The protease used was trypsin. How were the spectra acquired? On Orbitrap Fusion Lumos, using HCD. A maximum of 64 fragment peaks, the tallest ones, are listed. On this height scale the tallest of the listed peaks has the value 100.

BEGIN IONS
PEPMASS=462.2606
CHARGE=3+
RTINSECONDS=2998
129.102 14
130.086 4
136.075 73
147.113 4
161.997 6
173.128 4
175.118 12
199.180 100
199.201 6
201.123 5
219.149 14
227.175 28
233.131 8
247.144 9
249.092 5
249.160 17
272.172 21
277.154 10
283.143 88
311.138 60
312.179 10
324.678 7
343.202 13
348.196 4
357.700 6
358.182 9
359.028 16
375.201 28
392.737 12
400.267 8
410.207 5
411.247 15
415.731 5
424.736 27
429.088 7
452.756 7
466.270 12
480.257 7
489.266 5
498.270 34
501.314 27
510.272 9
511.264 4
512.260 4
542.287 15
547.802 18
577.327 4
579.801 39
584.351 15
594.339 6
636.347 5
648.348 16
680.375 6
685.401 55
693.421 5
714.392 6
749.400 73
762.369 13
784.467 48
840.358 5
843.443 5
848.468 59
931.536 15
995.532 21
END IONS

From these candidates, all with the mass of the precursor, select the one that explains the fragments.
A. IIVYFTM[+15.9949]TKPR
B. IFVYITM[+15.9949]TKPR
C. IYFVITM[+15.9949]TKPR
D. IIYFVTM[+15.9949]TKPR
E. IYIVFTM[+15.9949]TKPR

It's D: IIYFVTM[+15.9949]TKPR.

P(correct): 0.99
Ions assigned: Imm-Y (136.075) | internal-VT-CO (173.128) | y1 (175.118) | a2 (199.180) | internal-VT (201.123) | internal-FV-CO (219.149) | b2 (227.175) | internal-FV (247.144) | internal-TM[+15.9949] (249.092) | internal-IY-CO (249.160) | y2 (272.172) | internal-IY (277.154) | internal-YF-CO (283.143) | internal-YF (311.138) | y5²⁺ (324.678) | y6-CH4SO²⁺ (343.202) | y6²⁺ (375.201) | y7-CH4SO²⁺ (392.737) | y3 (400.267) | internal-YFV (410.207) | y7-H2O²⁺ (415.731) | y7²⁺ (424.736) | y8-CH4SO²⁺ (466.270) | y8-H2O²⁺ (489.266) | y8²⁺ (498.270) | y4 (501.314) | y9-CH4SO²⁺ (547.802) | y9²⁺ (579.801) | y5-CH4SO (584.351) | y10²⁺ (636.347) | y5 (648.348) | y6-CH4SO (685.401) | y6 (749.400) | y7-CH4SO (784.467) | y7 (848.468) | y8-CH4SO (931.536) | y8 (995.532)